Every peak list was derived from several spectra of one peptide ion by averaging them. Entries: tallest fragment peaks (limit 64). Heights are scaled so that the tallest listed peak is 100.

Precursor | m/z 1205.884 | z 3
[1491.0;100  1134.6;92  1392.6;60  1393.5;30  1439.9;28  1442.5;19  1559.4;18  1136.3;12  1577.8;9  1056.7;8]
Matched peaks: no assignments
Best match: not identified

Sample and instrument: The sample originates from Arabidopsis thaliana. The experiment used CID for fragmentation. Low-resolution MS/MS; allow 0.5 m/z on fragment masses.